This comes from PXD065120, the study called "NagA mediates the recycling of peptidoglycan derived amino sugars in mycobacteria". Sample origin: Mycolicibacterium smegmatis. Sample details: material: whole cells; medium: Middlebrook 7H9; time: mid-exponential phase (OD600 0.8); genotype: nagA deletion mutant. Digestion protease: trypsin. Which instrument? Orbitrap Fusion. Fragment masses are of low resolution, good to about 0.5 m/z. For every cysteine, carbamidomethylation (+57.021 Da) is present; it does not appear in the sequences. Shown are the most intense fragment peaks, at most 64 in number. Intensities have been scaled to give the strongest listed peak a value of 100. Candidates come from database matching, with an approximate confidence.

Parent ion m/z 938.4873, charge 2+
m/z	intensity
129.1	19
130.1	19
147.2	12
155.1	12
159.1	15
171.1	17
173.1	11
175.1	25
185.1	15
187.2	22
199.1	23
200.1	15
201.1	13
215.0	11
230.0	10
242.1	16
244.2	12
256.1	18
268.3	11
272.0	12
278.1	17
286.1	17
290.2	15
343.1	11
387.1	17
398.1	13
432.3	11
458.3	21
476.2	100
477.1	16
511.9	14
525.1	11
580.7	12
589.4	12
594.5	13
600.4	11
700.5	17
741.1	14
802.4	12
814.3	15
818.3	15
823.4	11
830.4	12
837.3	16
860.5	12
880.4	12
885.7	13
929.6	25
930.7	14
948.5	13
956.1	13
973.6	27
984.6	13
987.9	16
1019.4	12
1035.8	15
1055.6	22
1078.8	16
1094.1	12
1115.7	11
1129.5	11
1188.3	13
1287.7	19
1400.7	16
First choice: WPSGIKDGAEFVIPTMK, probability 90%
Mods: none | Elemental formula: C87H134N20O24S | Calculated mass: 1874.9601 Da | Mass error: -0.0 ppm | Matched intensity: 31% | Bonds covered: 4 of 16 | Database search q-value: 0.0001 | Taxon: Mycolicibacterium smegmatis | Observed mass: 1874.960 Da
Interpreted peaks:
y1-H2O: 129.1
y1-NH3: 130.1
y1: 147.2
a2: 256.1
y2: 278.1
a3: 343.1
y4-H2O: 458.3
y4: 476.2
y4 isotope: 477.1
y5: 589.4
b8-H2O: 823.4
parent-H2O^2+: 929.6
b12: 1287.7
b13: 1400.7